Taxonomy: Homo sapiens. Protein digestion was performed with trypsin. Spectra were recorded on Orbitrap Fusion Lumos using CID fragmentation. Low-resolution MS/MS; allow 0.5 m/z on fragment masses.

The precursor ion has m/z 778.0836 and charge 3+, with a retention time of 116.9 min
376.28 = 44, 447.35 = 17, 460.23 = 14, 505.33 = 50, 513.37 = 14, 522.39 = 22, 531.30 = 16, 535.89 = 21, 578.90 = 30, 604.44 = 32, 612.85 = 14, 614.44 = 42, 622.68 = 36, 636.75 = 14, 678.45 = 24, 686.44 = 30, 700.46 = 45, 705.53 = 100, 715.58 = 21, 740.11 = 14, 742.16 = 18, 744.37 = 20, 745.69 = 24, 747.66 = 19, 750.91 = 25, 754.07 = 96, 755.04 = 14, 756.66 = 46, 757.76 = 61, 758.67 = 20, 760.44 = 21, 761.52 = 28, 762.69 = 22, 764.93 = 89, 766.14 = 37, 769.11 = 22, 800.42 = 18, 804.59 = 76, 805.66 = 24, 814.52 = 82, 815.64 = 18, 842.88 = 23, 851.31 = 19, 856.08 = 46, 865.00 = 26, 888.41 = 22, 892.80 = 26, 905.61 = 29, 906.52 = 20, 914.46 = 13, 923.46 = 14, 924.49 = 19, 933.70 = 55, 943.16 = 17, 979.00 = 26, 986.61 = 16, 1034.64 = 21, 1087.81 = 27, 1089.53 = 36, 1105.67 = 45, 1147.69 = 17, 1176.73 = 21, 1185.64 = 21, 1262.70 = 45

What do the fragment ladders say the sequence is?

Precursor neutral mass is 2331.229 Da (m/z 778.0836, charge state 3+).

The y ladder begins at 19.018 (water plus a proton) and is read from the C-terminus:
y1 376.28: +357.26 = K(+229.16)
y2 505.33: +129.05 = E
y3 604.44: +99.11 = V
y4 705.53: +101.09 = T
y5 804.59: +99.06 = V
y6 933.70: +129.11 = E
y8 1185.64: +251.94 = perhaps D + H (order unknown)
Final y -> MH+: 1146.60 = a stretch of undetermined residues

b ladder as read from the N-terminus, with a proton (1.007) as the base:
b2 460.23: +459.22 = perhaps D + D, or E + T, or M + V, after taking off the terminal +229.16 (order unknown)
b3 531.30: +71.07 = A
b4 678.45: +147.15 = F
b 1034.64: +356.19 = a stretch of undetermined residues
b 1147.69: +113.05 = L/I
b 1262.70: +115.01 = D

Between the cleavages of b 1262.70 and y 933.70, by the precursor mass: 136.84 = H

Together the steps give [gap 459.22]AF[gap 356.19]LDHEVTVEK(tmt), with each open stretch written as its mass. L is written for L/I.

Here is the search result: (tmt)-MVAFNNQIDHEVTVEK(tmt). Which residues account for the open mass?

Gap 459.22 -> (tmt)-MV (459.272)
Gap 356.19 -> NNQ (356.144)
Whole peptide: calculated 2331.230 Da, measured 2331.229.

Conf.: 0.99
Fragment matches: y1 (376.28); b2 (460.23); y2 (505.33); b3-H2O (513.37); b3 (531.30); y7++ (535.89); y3 (604.44); b4 (678.45); b10++ (700.46); y4 (705.53); b11++ (764.93); y5 (804.59); y5 13C (805.66); b12++ (814.52); b13-H2O++ (856.08); b13++ (865.00); b14-H2O++ (905.61); b14++ (914.46); y6 (933.70); b15++ (979.00); y15++ (986.61); b7 (1034.64); b8 (1147.69); y8 (1185.64); b9 (1262.70)